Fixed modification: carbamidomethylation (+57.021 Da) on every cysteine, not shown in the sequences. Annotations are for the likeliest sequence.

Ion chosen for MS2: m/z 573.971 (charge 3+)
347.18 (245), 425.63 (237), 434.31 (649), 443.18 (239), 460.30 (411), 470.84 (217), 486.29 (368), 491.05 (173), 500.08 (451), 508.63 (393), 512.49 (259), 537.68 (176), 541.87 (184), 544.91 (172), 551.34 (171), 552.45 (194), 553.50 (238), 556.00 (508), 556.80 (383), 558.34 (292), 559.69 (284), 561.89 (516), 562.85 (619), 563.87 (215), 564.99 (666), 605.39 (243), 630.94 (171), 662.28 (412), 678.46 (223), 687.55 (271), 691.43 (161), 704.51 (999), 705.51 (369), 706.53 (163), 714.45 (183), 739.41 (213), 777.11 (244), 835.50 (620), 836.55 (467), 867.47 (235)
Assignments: 704.51 y(6), 835.50 y(7), 460.30 y(4), 508.63 b(8)++, 705.51 y(6) 13C, 687.55 b(11)++, 347.18 y(3), 678.46 b(11)-H2O++, 739.41 y(12)++ or b(6)-H2O, 630.94 b(10)++
Assignment: EIRDDQQMMLLLSK
P(correct): 90%
PTMs: none | Backbone bonds with an ion: 4 of 13 | Order not shown by the fragments: E1-Q7, M9-L10, L12-K14

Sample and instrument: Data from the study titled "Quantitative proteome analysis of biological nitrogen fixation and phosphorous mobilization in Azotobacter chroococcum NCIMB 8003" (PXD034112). Sample details: organism: Azotobacter chroococcum; strain: NCIMB 8003; material: cells. Peptides were produced with trypsin as the protease. Data were collected with CID fragmentation on Orbitrap Fusion. Low-resolution MS/MS; allow 0.5 m/z on fragment masses.